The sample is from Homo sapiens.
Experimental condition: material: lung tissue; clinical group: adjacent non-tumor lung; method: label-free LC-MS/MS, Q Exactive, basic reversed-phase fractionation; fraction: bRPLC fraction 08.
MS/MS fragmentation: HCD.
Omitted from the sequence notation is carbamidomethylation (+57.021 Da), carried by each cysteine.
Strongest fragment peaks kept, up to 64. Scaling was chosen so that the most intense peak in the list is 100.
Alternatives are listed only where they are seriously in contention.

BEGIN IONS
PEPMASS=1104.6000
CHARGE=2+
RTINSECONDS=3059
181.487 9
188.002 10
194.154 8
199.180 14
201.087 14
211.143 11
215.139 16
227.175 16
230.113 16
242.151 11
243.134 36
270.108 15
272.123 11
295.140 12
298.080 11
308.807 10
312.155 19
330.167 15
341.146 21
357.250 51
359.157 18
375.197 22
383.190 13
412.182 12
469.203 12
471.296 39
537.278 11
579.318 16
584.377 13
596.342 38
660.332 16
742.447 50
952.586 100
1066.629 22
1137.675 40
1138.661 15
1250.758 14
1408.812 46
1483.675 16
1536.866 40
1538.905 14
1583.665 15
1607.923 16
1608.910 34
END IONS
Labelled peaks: 357.250 [y3] | 471.296 [y4] | 584.377 [y5] | 742.447 [y7] | 952.586 [y9] | 1066.629 [y10] | 1137.675 [y11] | 1250.758 [y12] | 1408.812 [y14] | 1536.866 [y16] | 1607.923 [y17] | 243.134 [b2] | 330.167 [b3] | 312.155 [b3-H2O] | 383.190 [b4-H2O] | 215.139 [a2] | 201.087 [internal-AE] | 211.143 [internal-PL] | 230.113 [internal-SAA] | 272.123 [internal-AAE] | 359.157 [internal-ESAA] | 596.342 [internal-PLGTLN]
Proposed peptides:
- LESAAEAGAGTLANPLGTLNPLK (0.99)
PTMs: none
Theoretical neutral mass: 2207.1798 Da
Error: +2.6 ppm
Intensity explained: 67%
Bonds covered: 13 of 22
Species: Homo sapiens
Observed mass: 2207.185 Da